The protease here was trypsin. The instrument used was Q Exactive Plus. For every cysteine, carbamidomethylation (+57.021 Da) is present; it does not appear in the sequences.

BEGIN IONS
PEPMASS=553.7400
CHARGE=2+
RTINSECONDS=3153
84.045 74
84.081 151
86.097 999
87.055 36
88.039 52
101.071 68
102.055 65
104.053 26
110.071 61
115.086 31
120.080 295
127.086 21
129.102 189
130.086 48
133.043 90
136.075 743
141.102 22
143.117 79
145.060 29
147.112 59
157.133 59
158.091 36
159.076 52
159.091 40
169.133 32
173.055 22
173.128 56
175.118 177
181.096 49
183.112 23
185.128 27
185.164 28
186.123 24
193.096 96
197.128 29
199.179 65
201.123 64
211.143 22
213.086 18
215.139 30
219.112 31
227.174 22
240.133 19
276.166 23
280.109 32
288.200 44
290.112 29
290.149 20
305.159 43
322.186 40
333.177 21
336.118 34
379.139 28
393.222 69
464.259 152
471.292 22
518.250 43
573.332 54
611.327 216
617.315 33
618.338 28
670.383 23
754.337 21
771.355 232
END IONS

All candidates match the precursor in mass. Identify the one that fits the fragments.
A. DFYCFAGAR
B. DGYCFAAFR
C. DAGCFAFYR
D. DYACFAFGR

Option B. b and y ions matched: 1 for A, 8 for B, 1 for C and 1 for D.

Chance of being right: 0.99
Peak identities:
a1+: 88.039
imm. F: 120.080
imm. C(cam): 133.043
imm. Y: 136.075
a2+: 145.060
y1-NH3+: 158.091
b2+: 173.055
y1+: 175.118
internal FA: 219.112
internal FAA: 290.149
y2-NH3+: 305.159
y2+: 322.186
b3+: 336.118
internal CFA: 379.139
y3+: 393.222
y4+: 464.259
y5+: 611.327
y6-NH3+: 754.337
y6+: 771.355